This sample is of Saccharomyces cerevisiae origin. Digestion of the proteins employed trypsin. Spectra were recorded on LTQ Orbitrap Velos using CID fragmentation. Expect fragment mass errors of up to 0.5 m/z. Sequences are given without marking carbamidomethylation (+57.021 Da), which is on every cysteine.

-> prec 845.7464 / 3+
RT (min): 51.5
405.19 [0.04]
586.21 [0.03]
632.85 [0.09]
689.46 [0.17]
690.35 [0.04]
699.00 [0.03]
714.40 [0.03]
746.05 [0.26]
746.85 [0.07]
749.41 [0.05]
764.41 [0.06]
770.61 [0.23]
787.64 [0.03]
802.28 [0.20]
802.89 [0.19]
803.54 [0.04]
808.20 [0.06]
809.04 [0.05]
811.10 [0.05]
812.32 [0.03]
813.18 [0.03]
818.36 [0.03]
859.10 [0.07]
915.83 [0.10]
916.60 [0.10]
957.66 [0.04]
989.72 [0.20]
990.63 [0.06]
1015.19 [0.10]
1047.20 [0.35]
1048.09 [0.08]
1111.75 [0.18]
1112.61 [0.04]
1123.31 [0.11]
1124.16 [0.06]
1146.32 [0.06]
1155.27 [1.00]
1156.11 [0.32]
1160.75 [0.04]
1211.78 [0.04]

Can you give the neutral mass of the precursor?
Take the m/z, subtract 1.00728, multiply what remains by 3, and you get 2534.217 Da.

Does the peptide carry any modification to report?
Yes. On the peptide: oxidation on M6.

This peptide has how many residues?
21 residues.

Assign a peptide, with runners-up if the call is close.
LLSEDM(+15.99)NLLIINEETRDDTER
Estimated probability: 99%

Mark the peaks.
y19++ (1155.27), y17++ (1047.20), y12++ (746.05), y19+++ (770.61), y16++ (989.72), y13++ (802.89), y18++ (1111.75), y11++ (689.46), y15++ (915.83), y10++ (632.85), y14++ (859.10), y20+++ (808.20), y3+ (405.19), y20++ (1211.78)

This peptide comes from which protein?
Phospholipid-transporting ATPase DRS2 (DRS2, P39524), residues 851 to 871.